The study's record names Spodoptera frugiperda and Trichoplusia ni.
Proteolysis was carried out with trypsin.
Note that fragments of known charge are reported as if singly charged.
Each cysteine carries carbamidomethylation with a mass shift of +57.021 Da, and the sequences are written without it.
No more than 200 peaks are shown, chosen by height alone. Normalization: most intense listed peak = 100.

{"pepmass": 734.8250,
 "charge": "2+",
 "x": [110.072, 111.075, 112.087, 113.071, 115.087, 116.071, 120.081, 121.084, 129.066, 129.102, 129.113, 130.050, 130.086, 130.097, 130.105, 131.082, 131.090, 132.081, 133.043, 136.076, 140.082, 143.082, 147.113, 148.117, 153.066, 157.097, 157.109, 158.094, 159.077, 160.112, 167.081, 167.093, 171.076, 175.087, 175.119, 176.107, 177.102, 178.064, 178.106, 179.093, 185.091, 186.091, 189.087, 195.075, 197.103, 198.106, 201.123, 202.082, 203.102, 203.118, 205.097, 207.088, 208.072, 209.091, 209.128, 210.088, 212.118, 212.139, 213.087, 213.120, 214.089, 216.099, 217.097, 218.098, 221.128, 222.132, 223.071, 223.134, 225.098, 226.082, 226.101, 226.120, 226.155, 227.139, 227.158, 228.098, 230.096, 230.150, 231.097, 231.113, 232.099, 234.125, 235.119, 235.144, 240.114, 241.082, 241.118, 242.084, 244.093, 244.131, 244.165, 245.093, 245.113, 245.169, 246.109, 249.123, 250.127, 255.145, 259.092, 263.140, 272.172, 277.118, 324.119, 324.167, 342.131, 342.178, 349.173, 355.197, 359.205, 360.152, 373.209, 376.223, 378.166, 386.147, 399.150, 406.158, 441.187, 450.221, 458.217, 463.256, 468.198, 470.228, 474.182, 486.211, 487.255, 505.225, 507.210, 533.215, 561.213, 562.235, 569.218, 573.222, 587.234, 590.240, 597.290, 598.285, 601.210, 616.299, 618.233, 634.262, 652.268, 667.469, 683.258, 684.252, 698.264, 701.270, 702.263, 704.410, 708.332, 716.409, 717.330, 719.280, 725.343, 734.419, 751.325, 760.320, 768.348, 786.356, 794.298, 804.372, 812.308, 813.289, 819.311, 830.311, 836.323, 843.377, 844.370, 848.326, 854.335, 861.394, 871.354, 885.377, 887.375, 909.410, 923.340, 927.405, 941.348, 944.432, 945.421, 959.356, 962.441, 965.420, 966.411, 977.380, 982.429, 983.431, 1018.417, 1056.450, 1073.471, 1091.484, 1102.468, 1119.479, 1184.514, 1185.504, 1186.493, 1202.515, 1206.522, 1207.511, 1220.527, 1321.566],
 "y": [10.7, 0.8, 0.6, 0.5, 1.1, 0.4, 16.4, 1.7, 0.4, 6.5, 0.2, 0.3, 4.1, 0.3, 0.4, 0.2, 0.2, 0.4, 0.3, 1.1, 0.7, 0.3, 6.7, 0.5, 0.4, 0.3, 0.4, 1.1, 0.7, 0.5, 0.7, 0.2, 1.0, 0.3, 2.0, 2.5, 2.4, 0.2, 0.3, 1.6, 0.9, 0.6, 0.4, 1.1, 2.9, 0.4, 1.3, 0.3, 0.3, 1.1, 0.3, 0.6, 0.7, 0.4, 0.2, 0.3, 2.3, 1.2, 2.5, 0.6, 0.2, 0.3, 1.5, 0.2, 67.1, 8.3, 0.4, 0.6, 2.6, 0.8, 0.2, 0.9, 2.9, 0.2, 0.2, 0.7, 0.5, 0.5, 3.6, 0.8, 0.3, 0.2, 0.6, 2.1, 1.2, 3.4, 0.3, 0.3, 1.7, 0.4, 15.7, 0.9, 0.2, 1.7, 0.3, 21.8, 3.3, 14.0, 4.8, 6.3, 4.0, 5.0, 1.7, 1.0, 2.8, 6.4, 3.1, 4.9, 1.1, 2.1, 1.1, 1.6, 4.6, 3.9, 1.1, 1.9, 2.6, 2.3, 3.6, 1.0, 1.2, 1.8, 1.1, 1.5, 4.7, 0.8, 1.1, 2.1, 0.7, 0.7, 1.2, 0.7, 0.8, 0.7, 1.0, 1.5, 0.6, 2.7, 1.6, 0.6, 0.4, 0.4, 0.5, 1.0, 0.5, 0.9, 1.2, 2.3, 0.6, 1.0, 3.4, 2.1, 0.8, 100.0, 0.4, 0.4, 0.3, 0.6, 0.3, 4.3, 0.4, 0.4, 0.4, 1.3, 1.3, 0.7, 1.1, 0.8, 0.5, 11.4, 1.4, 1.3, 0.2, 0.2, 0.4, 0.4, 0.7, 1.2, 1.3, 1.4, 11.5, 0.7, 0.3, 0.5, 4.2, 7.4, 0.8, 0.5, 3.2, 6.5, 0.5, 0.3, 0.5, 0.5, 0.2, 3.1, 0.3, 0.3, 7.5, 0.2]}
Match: TFEETGSTENEPK
Estimated probability: 99%
Formula: C61H93N15O27
Monoisotopic mass: 1467.6365 Da
Intensity explained: 49%
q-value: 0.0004
From protein: non-specific serine/threonine protein kinase (SFRICE_002430, A0A2H1VAY4)
Species: Spodoptera frugiperda
Measured neutral mass: 1467.635 Da
Annotated peaks: 120.08 [immonium F] | 121.08 [immonium F 13C] | 129.10 [y1-H2O] | 130.09 [y1-NH3] | 131.08 [int(TG-CO)] | 147.11 [y1] | 148.12 [y1 13C] | 159.08 [int(TG)] | 171.08 [int(ST-H2O)] | 189.09 [int(ST)] | 203.10 [int(ET-CO)] | 213.09 [int(ET-H2O)] | 214.09 [int(ET-H2O) 13C] | 216.10 [int(EN-CO)] | 221.13 [a2] | 222.13 [a2 13C] | 223.13 [a2 13C2] | 226.08 [int(EN-H2O)] | 226.16 [y2-H2O] | 227.14 [y2-NH3] | 227.16 [y2-H2O 13C] | 228.10 [int(TGS-H2O)] | 231.10 [int(ET)] | 231.11 [b2-H2O] | 232.10 [int(ET) 13C] | 241.08 [int(EE-H2O)] | 242.08 [int(EE-H2O) 13C] | 244.09 [int(EN)] | 244.17 [y2] | 245.17 [y2 13C] | 246.11 [int(TGS)] | 249.12 [b2] | 250.13 [b2 13C] | 259.09 [int(EE)] | 277.12 [int(FE)] | 355.20 [y3-H2O] | 360.15 [b3-H2O] | 373.21 [y3] | 378.17 [b3] | 406.16 [int(FEE)] | 470.23 [y4-NH3] | 474.18 [int(TENE)] | 487.26 [y4] | 507.21 [b4] | 590.24 [b5-H2O] | 598.29 [y5-H2O] | 616.30 [y5] | 786.36 [y7-H2O] | 804.37 [y7] | 843.38 [y8-H2O] | 844.37 [y8-NH3] | 861.39 [y8] | 944.43 [y9-H2O] | 945.42 [y9-NH3] | 962.44 [y9] | 1073.47 [y10-H2O] | 1091.48 [y10] | 1202.52 [y11-H2O] | 1220.53 [y11]